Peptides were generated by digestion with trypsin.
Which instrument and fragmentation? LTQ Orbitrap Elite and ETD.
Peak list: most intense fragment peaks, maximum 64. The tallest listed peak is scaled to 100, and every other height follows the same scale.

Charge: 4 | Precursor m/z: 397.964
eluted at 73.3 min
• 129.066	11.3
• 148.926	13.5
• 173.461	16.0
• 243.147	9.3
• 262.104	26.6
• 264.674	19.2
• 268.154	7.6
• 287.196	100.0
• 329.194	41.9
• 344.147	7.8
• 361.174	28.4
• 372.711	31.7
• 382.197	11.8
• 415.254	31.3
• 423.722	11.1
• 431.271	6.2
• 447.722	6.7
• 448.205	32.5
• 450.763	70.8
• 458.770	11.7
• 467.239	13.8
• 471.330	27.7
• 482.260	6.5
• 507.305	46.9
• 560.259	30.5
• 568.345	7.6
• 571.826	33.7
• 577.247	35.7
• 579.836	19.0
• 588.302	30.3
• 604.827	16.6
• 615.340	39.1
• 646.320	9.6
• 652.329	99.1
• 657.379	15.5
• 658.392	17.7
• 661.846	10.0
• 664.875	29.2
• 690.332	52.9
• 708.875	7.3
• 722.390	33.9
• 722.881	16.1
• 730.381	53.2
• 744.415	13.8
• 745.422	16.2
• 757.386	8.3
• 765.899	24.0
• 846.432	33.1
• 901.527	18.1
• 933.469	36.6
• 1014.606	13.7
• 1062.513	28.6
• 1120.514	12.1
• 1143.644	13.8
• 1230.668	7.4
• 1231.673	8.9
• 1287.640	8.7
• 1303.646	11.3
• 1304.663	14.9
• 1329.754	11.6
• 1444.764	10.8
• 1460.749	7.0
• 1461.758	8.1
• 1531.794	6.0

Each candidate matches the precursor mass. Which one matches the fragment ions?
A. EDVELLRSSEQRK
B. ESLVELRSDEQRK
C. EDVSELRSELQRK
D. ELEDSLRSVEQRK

EDVSELRSELQRK, option C. Matched ions (c and z): 11 for A, 8 for B, 27 for C and 7 for D.

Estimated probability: 0.99
Peak annotations:
* 431.271 = y3
* 287.196 = z2
* 415.254 = z3
* 264.674 = z4^2+
* 657.379 = z5
* 329.194 = z5^2+
* 744.415 = z6
* 372.711 = z6^2+
* 450.763 = z7^2+
* 507.305 = z8^2+
* 571.826 = z9^2+
* 615.340 = z10^2+
* 664.875 = z11^2+
* 722.390 = z12^2+
* 262.104 = c2
* 361.174 = c3
* 448.205 = c4
* 577.247 = c5
* 690.332 = c6
* 846.432 = c7
* 423.722 = c7^2+
* 933.469 = c8
* 467.239 = c8^2+
* 1062.513 = c9
* 588.302 = c10^2+
* 1303.646 = c11
* 652.329 = c11^2+
* 730.381 = c12^2+
* 658.392 = z5+1
* 745.422 = z6+1
* 901.527 = z7+1
* 1014.606 = z8+1
* 1329.754 = z11+1